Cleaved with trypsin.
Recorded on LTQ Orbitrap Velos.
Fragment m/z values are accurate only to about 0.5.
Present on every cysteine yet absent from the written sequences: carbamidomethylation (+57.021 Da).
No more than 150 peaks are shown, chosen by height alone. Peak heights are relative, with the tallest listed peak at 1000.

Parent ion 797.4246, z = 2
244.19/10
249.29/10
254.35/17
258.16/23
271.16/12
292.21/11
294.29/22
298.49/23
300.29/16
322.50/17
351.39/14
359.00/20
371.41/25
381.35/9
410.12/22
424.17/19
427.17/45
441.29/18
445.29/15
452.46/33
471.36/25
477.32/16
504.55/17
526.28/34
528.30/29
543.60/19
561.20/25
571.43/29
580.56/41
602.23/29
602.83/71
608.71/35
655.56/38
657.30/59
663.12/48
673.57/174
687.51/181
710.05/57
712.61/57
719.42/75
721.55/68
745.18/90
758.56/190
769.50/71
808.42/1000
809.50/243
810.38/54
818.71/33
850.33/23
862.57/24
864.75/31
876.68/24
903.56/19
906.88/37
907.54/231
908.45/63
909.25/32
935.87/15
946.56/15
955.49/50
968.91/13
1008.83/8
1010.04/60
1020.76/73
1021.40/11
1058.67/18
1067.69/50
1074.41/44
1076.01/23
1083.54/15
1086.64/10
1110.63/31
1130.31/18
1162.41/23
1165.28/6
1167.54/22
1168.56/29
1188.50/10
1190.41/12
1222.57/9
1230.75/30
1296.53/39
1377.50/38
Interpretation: ALLEFLVPPSYHHA, 0.99
Chemical formula: C77H112N18O19
Theoretical neutral mass: 1592.8351 Da
Mass error: -0.3 ppm
Explained intensity: 46%
Order not shown by the fragments: A1-L6, P8-S10, H12-A14
Explained peaks: 687.51 is b6; 758.56 is a7; 808.42 is y7; 809.50 is y7+i; 907.54 is y8; 908.45 is y8+i; 1067.69 is b10; 1230.75 is b11